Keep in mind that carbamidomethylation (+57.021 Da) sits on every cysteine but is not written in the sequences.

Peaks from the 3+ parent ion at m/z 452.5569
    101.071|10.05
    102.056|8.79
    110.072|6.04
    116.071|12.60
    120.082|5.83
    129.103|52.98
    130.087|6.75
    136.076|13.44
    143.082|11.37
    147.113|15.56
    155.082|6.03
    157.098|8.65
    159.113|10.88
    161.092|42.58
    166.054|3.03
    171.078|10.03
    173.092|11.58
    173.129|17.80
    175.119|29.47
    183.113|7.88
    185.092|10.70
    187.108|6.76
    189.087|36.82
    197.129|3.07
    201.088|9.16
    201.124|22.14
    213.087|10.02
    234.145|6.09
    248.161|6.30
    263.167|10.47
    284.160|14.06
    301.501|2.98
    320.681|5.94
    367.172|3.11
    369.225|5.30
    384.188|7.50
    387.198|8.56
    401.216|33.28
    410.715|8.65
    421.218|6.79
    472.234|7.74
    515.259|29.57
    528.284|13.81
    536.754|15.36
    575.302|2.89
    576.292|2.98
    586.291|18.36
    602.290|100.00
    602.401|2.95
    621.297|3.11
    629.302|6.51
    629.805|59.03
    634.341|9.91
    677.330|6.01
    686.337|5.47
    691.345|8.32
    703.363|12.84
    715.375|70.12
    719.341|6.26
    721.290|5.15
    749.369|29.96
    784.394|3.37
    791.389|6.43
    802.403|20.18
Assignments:
- y11^2, 629.805
- y1, 175.119
- y10^2, 586.291
- y9^2, 536.754
- b3, 284.160
- b2, 185.092
- y4^2, 263.167
- imm. E, 102.056
- a2, 157.098
- y8^2, 472.234
- y5^2, 320.681
- y3, 369.225
- y11-NH3^2, 621.297
Suggested sequence: PSVESSEDRPPR
How sure: confident, 99%
Modified residues: none
Calculated mass: 1354.6477 Da
Precursor mass error: +0.9 ppm
Matched intensity: 21%
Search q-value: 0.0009
Species: Gallus gallus
Order not shown by the fragments: S5-E7

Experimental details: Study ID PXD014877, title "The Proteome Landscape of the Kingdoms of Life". Conditions of this sample: organism: Gallus gallus; fraction: high-pH fraction 7. The protein sample was treated with trypsin for digestion. Peptides were fragmented with HCD and the spectra were recorded on Q Exactive.